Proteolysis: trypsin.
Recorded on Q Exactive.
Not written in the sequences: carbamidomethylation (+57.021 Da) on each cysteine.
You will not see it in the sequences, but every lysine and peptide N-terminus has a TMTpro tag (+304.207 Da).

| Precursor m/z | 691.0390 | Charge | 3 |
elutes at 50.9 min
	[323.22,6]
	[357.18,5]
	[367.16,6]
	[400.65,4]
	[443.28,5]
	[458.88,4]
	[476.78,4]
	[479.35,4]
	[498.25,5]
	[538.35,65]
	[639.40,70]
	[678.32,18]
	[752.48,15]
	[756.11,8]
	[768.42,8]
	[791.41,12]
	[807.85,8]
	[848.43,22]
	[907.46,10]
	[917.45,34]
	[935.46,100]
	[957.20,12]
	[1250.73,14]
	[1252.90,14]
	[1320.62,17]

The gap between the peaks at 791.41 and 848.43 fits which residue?
Here the gap is 57.02, a match for glycine (G) with its residue mass of 57.02.

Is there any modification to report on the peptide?
No reportable modification.

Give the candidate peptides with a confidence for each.
EEDLGSPTGELTSK (high)

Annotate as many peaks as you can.
- 538.35: y2
- 639.40: y3
- 678.32: b3
- 752.48: y4
- 791.41: b4
- 848.43: b5
- 907.46: a6
- 917.45: b6-H2O
- 935.46: b6